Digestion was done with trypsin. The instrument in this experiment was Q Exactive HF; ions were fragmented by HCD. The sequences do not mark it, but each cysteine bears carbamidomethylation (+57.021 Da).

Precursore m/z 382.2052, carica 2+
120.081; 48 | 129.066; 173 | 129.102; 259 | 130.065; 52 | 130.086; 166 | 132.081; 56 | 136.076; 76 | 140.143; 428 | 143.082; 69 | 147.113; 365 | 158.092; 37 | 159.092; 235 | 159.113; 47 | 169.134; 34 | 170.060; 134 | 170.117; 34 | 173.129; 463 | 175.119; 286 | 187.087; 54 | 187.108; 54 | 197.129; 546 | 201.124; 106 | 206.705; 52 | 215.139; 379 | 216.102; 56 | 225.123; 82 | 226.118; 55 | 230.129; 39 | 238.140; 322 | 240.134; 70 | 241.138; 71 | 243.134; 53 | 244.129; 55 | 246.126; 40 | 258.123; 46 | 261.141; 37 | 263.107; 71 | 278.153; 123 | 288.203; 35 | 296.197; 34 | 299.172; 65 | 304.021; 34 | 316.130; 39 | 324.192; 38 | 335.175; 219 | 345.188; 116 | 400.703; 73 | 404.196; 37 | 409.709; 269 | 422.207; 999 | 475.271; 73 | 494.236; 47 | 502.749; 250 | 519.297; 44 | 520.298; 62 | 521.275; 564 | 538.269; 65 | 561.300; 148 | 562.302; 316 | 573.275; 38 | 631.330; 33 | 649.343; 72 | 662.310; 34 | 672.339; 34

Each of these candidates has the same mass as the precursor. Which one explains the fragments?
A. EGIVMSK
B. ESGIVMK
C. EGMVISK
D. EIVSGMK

D, namely EIVSGMK. The b and y ions that match come to 1 for A, 2 for B, 1 for C and 7 for D.

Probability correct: 0.99
Assigned peaks: 129.102: y1-H2O+, 130.086: y1-NH3+, 147.113: y1+, 215.139: a2+, 225.123: b2-H2O+, 226.118: int. VSG-H2O, 243.134: b2+, 244.129: int. VSG, 261.141: y5++, 278.153: y2+, 324.192: b3-H2O+, 335.175: y3+, 404.196: y4-H2O+, 422.207: y4+, 521.275: y5+